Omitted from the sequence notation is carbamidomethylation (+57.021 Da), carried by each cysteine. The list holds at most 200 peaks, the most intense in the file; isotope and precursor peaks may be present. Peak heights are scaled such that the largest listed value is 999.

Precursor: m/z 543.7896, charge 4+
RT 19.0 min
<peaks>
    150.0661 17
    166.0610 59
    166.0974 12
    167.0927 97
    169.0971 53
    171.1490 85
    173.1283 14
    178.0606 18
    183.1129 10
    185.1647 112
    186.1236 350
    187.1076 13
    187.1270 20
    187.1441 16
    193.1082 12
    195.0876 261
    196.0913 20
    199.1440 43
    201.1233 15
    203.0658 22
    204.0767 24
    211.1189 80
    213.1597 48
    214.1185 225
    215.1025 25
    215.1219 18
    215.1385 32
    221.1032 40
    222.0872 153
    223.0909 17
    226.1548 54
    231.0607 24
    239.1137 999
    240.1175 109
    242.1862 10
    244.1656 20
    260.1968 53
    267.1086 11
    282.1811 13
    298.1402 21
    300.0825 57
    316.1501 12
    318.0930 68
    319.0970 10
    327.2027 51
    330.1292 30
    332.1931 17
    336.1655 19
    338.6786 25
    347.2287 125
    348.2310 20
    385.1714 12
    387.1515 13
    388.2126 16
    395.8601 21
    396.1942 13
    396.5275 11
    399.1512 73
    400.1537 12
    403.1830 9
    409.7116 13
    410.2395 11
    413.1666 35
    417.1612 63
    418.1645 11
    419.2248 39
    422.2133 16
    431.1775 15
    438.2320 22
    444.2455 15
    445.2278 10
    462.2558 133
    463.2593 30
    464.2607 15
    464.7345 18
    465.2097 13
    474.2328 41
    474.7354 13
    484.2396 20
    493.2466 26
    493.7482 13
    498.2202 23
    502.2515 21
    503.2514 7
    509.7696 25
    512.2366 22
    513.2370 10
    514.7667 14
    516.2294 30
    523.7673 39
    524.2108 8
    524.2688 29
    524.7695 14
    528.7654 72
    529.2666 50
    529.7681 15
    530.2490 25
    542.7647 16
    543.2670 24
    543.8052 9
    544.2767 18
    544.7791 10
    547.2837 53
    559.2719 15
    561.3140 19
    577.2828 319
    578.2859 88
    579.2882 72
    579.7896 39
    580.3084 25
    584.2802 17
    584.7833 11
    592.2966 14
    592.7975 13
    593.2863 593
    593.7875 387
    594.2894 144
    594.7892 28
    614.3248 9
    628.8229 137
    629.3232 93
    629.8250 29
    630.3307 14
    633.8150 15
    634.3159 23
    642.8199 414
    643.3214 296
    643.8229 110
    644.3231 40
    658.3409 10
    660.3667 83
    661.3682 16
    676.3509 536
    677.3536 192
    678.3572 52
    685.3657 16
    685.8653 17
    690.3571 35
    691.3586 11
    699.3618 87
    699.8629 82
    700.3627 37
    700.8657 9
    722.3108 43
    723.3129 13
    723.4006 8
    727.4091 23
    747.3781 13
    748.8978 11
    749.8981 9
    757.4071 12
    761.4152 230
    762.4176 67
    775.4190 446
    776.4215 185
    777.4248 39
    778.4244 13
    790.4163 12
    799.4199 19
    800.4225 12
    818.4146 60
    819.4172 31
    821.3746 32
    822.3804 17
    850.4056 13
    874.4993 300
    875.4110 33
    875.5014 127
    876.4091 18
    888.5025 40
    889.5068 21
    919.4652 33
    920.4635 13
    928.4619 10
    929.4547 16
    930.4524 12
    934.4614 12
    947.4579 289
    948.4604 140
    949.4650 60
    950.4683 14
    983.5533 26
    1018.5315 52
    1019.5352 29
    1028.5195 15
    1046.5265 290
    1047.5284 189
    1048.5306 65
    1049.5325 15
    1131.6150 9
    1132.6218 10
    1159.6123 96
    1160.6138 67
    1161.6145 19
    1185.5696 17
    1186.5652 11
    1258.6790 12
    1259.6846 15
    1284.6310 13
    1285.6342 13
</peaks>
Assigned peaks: y2 +IK (260.1968); y3 +S (347.2287); y4 +D (462.2558); y5 +D (577.2828); y6 +V (676.3509); y6^2+ (338.6786); y7 +V (775.4190); y7^2+ (388.2126); y8 +I (888.5025); b2 +TH (239.1137); b3 +P (336.1655); b5 +KP (561.3140); b7 +TH (799.4199); b8 +E (928.4619); b8^2+ (464.7345); b9^2+ +G (493.2466); b10^2+ +A (528.7654); b11 +E (1185.5696); b11^2+ (593.2863); b11^3+ (395.8601); b12 +V (1284.6310); b12^2+ (642.8199); b13^2+ +I (699.3618); b14^2+ +V (748.8978); y2-18 (242.1862); y4-18 (444.2455); y4-17 (445.2278); y5-18 (559.2719); y6-18 (658.3409); y7-18 (757.4071); y12-17^2+ (614.3248); y14-17^2+ (747.3781); b2-18 (221.1032); b9-18^2+ (484.2396); b11-18^2+ (584.2802); b12-18^2+ (633.8150); b13-18^2+ (690.3571); a2 (211.1189); internal-VV-28 (171.1490); internal-SI-28 (173.1283); internal-SI-18 (183.1129); internal-VI-28 (185.1647); internal-VD-28 (187.1076); internal-VV (199.1440); internal-SI (201.1233); internal-DS (203.0658); internal-VI (213.1597); internal-VD (215.1025); internal-PK (226.1548); internal-DD (231.0607); internal-HE (267.1086); internal-DSI-18 (298.1402); internal-DDS-18 (300.0825); internal-DSI (316.1501); internal-DDS (318.0930); internal-KPT (327.2027); internal-VDD (330.1292); internal-EGAE (387.1515); internal-VDDS (417.1612); internal-DDSI (431.1775); internal-KPTH (464.2607); internal-PTHE (465.2097); b2 isotope (240.1175); internal-DDS isotope (319.0970); y3 isotope (348.2310); b11^3+ isotope (396.1942); b11^3+ 2nd isotope (396.5275); internal-VDDS isotope (418.1645); y4 isotope (463.2593); b9^2+ isotope (493.7482); b10^2+ isotope (529.2666); b10^2+ 2nd isotope (529.7681); y5 isotope (578.2859); b11-18^2+ isotope (584.7833); b11^2+ isotope (593.7875); b11^2+ 2nd isotope (594.2894); b11^2+ 3rd isotope (594.7892); b12-18^2+ isotope (634.3159); b12^2+ isotope (643.3214); b12^2+ 2nd isotope (643.8229); b12^2+ 3rd isotope (644.3231); y6 isotope (677.3536); y6 2nd isotope (678.3572); b13^2+ isotope (699.8629); b13^2+ 2nd isotope (700.3627); b13^2+ 3rd isotope (700.8657); y7 isotope (776.4215); y7 2nd isotope (777.4248); y7 3rd isotope (778.4244); b7 isotope (800.4225); y8 isotope (889.5068); b11 isotope (1186.5652); b12 isotope (1285.6342)
Possible peptides:
1) THPKPTHEGAEVIVVDDSIK [secure]
PTMs: none
Elemental formula: C95H154N26O32
Calculated monoisotopic mass: 2171.1222 Da
Cleavages seen: 15 of 19
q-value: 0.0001
Protein match: Fe-S oxidoreductase (COPRO5265_1239, B5Y9U8)
Residues: 404-423
Measured neutral mass: 2171.129 Da
Stretches of unproven order: T1-H2, K4-P5, T6-H7, I19-K20

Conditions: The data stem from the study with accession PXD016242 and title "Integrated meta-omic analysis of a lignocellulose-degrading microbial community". Conditions of this sample: organism: SEM1b microbial consortium (Ruminiclostridium thermocellum, Coprothermobacter proteolyticus, Methanothermobacter thermautotrophicus and others); material: cells from culture; medium: spruce cellulose medium; time: 23 h. The proteins underwent trypsin digestion. For these measurements the instrument was Q Exactive and fragmentation was done by HCD.